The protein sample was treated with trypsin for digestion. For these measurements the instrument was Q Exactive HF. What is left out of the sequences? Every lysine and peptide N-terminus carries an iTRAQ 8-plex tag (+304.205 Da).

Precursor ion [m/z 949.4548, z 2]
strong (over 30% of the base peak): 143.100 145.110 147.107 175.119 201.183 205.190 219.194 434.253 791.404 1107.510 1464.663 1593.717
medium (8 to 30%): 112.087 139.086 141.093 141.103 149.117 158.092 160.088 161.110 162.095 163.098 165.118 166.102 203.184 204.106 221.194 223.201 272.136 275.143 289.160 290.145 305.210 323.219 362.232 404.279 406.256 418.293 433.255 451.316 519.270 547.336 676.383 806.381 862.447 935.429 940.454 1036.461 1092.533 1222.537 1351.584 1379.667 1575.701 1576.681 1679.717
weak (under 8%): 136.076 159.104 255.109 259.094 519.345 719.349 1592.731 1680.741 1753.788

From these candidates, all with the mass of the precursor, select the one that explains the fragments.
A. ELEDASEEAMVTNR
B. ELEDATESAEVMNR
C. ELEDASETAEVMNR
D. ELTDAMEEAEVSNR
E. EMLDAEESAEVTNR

Option B. The number of matched b and y ions is 12 for A, 18 for B, 15 for C, 6 for D and 4 for E.

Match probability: 99%
Fragment matches: immonium R-NH3 = 112.087; y1-NH3 = 158.092; y1 = 175.119; y2-NH3 = 272.136; y2 = 289.160; intact tag = 305.210; a1 = 406.256; b1 = 434.253; y4 = 519.270; a2 = 519.345; b2 = 547.336; b3 = 676.383; y6 = 719.349; b4 = 791.404; y7 = 806.381; b5 = 862.447; y8 = 935.429; p-H2O++ = 940.454; y9 = 1036.461; b7 = 1092.533; y10 = 1107.510; y11 = 1222.537; y12 = 1351.584; b10 = 1379.667; y13 = 1464.663